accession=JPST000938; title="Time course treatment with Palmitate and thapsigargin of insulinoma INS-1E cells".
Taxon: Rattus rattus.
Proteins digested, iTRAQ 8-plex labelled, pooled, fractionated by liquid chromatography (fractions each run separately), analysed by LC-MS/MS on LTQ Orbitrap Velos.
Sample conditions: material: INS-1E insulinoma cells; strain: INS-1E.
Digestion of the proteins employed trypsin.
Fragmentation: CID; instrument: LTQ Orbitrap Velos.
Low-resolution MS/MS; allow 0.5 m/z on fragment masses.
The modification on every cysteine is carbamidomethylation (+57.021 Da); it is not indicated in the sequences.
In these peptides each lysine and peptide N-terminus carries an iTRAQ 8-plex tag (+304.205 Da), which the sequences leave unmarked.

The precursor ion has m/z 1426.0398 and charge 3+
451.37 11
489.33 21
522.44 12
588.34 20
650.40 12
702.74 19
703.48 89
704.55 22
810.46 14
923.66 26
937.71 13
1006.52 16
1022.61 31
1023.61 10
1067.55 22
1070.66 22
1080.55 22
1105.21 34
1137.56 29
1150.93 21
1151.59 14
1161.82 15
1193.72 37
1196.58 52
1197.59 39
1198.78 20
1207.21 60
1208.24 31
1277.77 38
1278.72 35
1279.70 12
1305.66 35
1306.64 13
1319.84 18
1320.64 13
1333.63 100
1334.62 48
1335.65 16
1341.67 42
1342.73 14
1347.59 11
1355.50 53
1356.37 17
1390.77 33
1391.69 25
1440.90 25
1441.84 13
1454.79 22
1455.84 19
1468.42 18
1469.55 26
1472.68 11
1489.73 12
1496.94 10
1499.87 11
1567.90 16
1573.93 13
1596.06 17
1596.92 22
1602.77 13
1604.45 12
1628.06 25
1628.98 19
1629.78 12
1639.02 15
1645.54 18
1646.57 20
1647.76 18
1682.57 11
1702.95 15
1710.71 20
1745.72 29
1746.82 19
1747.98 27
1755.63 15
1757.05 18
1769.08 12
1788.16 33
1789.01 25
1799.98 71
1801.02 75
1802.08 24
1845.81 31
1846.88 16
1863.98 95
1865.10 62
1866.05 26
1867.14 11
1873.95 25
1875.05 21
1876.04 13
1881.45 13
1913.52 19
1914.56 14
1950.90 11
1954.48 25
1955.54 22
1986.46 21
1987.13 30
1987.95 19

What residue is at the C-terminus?
K (lysine).

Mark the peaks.
451.37 = y1 +K | 522.44 = y2 +A | 650.40 = y3 +Q | 810.46 = y4 +C | 1022.61 = y6 +VL | 1137.56 = y7 +D | 1341.67 = y9 +GM[Oxidation] | 1454.79 = y10 +L | 1567.90 = y11 +I | 1863.98 = y14 +PQA | 1472.68 = y23²⁺ | 1950.90 = y31²⁺ | 489.33 = b2 +AI | 588.34 = b3 +V | 703.48 = b4 +D | 1067.55 = b7 +CGF | 1196.58 = b8 +E | 1333.63 = b9 +H | 1745.72 = b13 | 1873.95 = b14 +Q | 937.71 = b14²⁺ | 1207.21 = b18²⁺ | 1319.84 = b20²⁺ +PQ | 1355.50 = b21²⁺ +A | 1468.42 = b23²⁺ +IL | 1496.94 = b24²⁺ +G | 1628.06 = b26²⁺ +M[Oxidation]D | 1913.52 = b31²⁺ | 1305.66 = a9 | 1489.73 = a11 | 1070.66 = b16²⁺ or y25³⁺ | 704.55 = b4+i | 1023.61 = y6+i | 1197.59 = b8+i | 1334.62 = b9+i | 1342.73 = y9+i | 1455.84 = y10+i | 1746.82 = b13+i | 1865.10 = y14+i | 1875.05 = b14+i

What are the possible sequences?
AIVDCGFEHPSEVQHECIPQAILGM[Oxidation]DVLCQAK 0.99

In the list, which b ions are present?
b2, b3, b4, b7, b8, b9, b13, b14, b18, b20, b21, b23, b24, b26 and b31.

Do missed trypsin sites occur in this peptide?
The peptide contains none.

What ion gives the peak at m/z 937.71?
m/z 937.71: b14²⁺, the first 14 residues (AIVDCGFEHPSEVQ), charge 2+.

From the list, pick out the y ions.
y1, y2, y3, y4, y6, y7, y9, y10, y11, y14, y23 and y31.